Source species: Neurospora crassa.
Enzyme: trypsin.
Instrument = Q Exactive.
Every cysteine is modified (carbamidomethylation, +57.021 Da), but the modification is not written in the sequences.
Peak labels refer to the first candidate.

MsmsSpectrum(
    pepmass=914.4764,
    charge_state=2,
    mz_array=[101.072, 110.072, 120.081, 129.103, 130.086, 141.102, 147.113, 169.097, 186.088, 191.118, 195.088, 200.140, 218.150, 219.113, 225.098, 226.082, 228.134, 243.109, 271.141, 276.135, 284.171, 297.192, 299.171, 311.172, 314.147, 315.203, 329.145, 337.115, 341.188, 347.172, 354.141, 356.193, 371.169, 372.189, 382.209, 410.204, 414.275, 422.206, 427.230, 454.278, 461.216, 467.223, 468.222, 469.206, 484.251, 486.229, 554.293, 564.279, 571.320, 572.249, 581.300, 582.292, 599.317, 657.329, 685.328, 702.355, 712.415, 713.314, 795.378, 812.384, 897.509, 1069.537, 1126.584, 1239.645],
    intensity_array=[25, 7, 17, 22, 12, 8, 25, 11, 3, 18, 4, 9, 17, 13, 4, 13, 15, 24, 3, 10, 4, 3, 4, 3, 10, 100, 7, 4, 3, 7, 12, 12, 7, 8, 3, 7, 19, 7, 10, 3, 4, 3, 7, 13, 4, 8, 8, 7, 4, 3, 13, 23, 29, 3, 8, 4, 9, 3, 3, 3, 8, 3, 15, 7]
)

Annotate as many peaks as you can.
mz,ion
101.072,Q immonium
120.081,F immonium
129.103,y1-H2O+
130.086,y1-NH3+
141.102,PA-CO internal
147.113,y1+
169.097,PA internal
186.088,GQ internal
191.118,a2+
200.140,y2-H2O+
218.150,y2+
219.113,b2+
228.134,LGG internal
243.109,QN internal
276.135,FQ internal
297.192,y3-H2O+
299.171,QLG internal
314.147,QGQ internal
315.203,y3+
347.172,b3+
356.193,NQL internal
371.169,QNQ internal
414.275,y4+
427.230,QGQI internal
461.216,b4+
484.251,QNQL internal
572.249,b5-NH3+
685.328,b6-NH3+
702.355,b6+
897.509,y9+
1126.584,y12+

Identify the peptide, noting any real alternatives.
AFQNQLGGDGQGQIVPAK - 99%

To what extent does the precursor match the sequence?
The expected m/z is 914.4710, making the error +5.9 ppm.

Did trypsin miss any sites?
The peptide contains none.

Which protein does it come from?
Mitochondrial protein Fmp25 (NCU02267, V5IMN7), residues 405 to 422.